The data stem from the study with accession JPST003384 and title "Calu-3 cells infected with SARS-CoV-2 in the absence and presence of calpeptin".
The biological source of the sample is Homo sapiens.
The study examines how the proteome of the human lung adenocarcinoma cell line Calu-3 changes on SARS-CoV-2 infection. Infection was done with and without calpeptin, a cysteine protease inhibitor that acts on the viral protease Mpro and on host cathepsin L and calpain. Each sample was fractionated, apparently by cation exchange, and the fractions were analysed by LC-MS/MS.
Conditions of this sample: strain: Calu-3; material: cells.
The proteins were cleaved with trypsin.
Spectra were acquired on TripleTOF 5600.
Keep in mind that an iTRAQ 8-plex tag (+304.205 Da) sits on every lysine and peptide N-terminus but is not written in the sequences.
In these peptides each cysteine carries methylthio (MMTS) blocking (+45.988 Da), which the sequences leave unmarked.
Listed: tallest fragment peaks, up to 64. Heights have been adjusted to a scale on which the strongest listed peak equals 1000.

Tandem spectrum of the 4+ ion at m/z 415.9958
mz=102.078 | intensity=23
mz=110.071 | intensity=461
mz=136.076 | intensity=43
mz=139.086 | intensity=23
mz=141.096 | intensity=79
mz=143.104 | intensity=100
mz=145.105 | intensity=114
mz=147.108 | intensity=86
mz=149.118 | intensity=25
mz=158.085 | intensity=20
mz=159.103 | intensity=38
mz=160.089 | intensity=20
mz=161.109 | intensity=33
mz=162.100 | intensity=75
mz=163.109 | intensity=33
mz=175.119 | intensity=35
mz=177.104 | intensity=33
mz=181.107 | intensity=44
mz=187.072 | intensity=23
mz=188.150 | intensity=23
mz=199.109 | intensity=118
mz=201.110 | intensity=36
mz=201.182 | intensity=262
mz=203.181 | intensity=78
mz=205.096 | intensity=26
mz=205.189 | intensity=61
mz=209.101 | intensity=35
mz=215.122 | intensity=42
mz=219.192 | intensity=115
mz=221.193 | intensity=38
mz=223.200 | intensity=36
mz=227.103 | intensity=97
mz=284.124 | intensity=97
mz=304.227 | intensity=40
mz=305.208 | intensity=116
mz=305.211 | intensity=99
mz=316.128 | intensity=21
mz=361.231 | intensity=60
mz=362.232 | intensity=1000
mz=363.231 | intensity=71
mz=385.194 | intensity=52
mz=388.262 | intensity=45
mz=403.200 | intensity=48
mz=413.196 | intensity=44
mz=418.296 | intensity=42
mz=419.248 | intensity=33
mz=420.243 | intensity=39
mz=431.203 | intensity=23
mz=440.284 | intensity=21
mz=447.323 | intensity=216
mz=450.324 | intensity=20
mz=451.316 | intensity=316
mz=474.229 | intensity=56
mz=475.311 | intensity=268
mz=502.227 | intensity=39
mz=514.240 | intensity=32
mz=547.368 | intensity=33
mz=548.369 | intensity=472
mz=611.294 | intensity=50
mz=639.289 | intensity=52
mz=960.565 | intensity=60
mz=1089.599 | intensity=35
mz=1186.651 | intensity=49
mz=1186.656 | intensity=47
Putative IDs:
* GLPEGFAHPK	very high
Molecular formula: C63[13C]14H121N19[15N]2O19
Mass error: -1.0 ppm
Intensity explained: 60%
Bonds covered: 6 of 9
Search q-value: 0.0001
Protein's organism: Homo sapiens
Explained peaks:
mz=102.078 | intensity=23 | ion=n/a
mz=110.071 | intensity=461 | ion=imm(H)
mz=136.076 | intensity=43 | ion=n/a
mz=139.086 | intensity=23 | ion=n/a
mz=141.096 | intensity=79 | ion=n/a
mz=143.104 | intensity=100 | ion=n/a
mz=145.105 | intensity=114 | ion=n/a
mz=147.108 | intensity=86 | ion=n/a
mz=149.118 | intensity=25 | ion=n/a
mz=158.085 | intensity=20 | ion=n/a
mz=159.103 | intensity=38 | ion=n/a
mz=160.089 | intensity=20 | ion=n/a
mz=161.109 | intensity=33 | ion=n/a
mz=162.100 | intensity=75 | ion=n/a
mz=163.109 | intensity=33 | ion=n/a
mz=175.119 | intensity=35 | ion=n/a
mz=177.104 | intensity=33 | ion=internal GF-CO
mz=181.107 | intensity=44 | ion=internal AH-CO
mz=187.072 | intensity=23 | ion=internal EG
mz=188.150 | intensity=23 | ion=n/a
mz=199.109 | intensity=118 | ion=internal PE-CO
mz=201.110 | intensity=36 | ion=n/a
mz=201.182 | intensity=262 | ion=n/a
mz=203.181 | intensity=78 | ion=n/a
mz=205.096 | intensity=26 | ion=internal GF
mz=205.189 | intensity=61 | ion=n/a
mz=209.101 | intensity=35 | ion=internal AH
mz=215.122 | intensity=42 | ion=n/a
mz=219.192 | intensity=115 | ion=n/a
mz=221.193 | intensity=38 | ion=n/a
mz=223.200 | intensity=36 | ion=n/a
mz=227.103 | intensity=97 | ion=internal PE
mz=284.124 | intensity=97 | ion=internal PEG
mz=304.227 | intensity=40 | ion=n/a
mz=305.208 | intensity=116 | ion=n/a
mz=305.211 | intensity=99 | ion=cleaved tag
mz=316.128 | intensity=21 | ion=n/a
mz=361.231 | intensity=60 | ion=n/a
mz=362.232 | intensity=1000 | ion=b1
mz=363.231 | intensity=71 | ion=n/a
mz=385.194 | intensity=52 | ion=n/a
mz=388.262 | intensity=45 | ion=n/a
mz=403.200 | intensity=48 | ion=n/a
mz=413.196 | intensity=44 | ion=n/a
mz=418.296 | intensity=42 | ion=n/a
mz=419.248 | intensity=33 | ion=n/a
mz=420.243 | intensity=39 | ion=n/a
mz=431.203 | intensity=23 | ion=n/a
mz=440.284 | intensity=21 | ion=n/a
mz=447.323 | intensity=216 | ion=a2
mz=450.324 | intensity=20 | ion=n/a
mz=451.316 | intensity=316 | ion=y1
mz=474.229 | intensity=56 | ion=n/a
mz=475.311 | intensity=268 | ion=b2
mz=502.227 | intensity=39 | ion=internal PEGFA
mz=514.240 | intensity=32 | ion=n/a
mz=547.368 | intensity=33 | ion=n/a
mz=548.369 | intensity=472 | ion=y2
mz=611.294 | intensity=50 | ion=n/a
mz=639.289 | intensity=52 | ion=internal PEGFAH
mz=960.565 | intensity=60 | ion=y6
mz=1089.599 | intensity=35 | ion=y7
mz=1186.651 | intensity=49 | ion=y8
mz=1186.656 | intensity=47 | ion=n/a